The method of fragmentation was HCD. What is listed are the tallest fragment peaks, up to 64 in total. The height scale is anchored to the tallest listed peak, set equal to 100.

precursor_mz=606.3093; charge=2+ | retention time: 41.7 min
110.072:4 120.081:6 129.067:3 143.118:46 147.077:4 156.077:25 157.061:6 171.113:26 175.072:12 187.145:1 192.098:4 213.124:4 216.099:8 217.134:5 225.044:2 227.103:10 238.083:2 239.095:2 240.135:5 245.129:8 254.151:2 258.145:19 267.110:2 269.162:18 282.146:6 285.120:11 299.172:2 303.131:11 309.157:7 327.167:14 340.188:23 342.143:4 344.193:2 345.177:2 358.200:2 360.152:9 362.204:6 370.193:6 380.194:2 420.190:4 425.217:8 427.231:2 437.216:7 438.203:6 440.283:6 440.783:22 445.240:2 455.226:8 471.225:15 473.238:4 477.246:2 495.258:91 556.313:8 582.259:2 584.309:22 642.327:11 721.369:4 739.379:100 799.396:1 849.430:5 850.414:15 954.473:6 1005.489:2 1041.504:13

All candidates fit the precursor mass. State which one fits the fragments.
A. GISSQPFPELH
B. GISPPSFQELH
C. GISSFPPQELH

It's A: GISSQPFPELH. Matched b and y ions by option: 12 for A, 6 for B and 7 for C.

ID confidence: 0.99
Assignments:
mz,ion
110.072,imm. H
120.081,imm. F
143.118,a2
147.077,int SS-CO
156.077,y1
157.061,int SS-H2O
171.113,b2
175.072,int SS
216.099,int SQ
217.134,int PF-CO
227.103,int PE
240.135,b3-H2O
245.129,int PF
258.145,b3
269.162,y2
285.120,int SSQ-H2O
303.131,int SSQ
327.167,b4-H2O
340.188,int PEL
345.177,b4
370.193,y6^2
380.194,y3-H2O
425.217,y7-H2O^2
445.240,a5
455.226,b5-H2O
471.225,int PFPE
473.238,b5
477.246,y4-H2O
495.258,y4
584.309,int PFPEL
642.327,y5
721.369,y6-H2O
739.379,y6
849.430,y7-H2O
850.414,y7-NH3
954.473,y8
1041.504,y9